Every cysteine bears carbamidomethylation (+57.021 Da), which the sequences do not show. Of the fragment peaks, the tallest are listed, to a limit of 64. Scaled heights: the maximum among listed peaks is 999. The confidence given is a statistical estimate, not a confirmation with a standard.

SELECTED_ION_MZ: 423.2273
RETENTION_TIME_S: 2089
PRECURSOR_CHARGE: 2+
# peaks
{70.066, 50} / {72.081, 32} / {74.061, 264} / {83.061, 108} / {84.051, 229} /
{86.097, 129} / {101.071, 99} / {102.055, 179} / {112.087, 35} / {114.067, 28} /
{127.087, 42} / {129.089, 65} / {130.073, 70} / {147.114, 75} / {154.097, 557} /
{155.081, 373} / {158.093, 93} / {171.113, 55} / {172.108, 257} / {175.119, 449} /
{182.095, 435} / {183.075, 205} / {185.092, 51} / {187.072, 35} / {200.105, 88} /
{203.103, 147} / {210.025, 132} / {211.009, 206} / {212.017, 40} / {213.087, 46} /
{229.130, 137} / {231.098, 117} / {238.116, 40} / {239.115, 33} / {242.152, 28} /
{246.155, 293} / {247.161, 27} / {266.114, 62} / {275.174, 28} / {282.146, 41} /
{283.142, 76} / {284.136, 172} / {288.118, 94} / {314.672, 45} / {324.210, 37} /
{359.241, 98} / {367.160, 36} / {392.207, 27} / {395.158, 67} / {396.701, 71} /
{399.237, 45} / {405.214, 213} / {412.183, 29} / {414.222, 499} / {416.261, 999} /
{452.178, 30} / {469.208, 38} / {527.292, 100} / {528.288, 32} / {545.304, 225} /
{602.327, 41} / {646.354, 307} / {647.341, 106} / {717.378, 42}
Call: QATEGLAR (confidence 99%)
Mods: none
Precursor error: -0.3 ppm
Explained intensity: 65%
Source protein: Phosphoglucomutase (pgm, A0A0H2ZN08)
Species: Streptococcus pneumoniae
Stretches of unproven order: none
Identified fragments: y1 = 175.12, y2 = 246.16, y3 = 359.24, y4 = 416.26, y5 = 545.30, y6 = 646.35, y7 = 717.38, b2 = 200.11, y1-NH3 = 158.09, y2-NH3 = 229.13, y4-NH3 = 399.24, y5-H2O = 527.29, y5-NH3 = 528.29, y6-H2O++ = 314.67, b2-H2O = 182.10, b2-NH3 = 183.08, b3-H2O = 283.14, b4-H2O = 412.18, b5-H2O = 469.21, a1 = 101.07, a2 = 172.11, prec-H2O++ = 414.22, int(GL) = 171.11, int(EG) = 187.07, int(TE-CO) = 203.10, int(TE-H2O) = 213.09, int(TE) = 231.10, int(TEG) = 288.12, imm(T) = 74.06, imm(L/I) = 86.10, imm(E) = 102.06, imm(R-NH3) = 112.09

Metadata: Species in the dataset: Streptococcus pneumoniae TIGR4 and Streptococcus pneumoniae D39. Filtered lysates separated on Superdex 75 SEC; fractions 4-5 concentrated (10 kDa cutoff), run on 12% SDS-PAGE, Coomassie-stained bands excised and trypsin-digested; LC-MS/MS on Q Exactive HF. The digesting enzyme was trypsin. These spectra were measured on Q Exactive HF.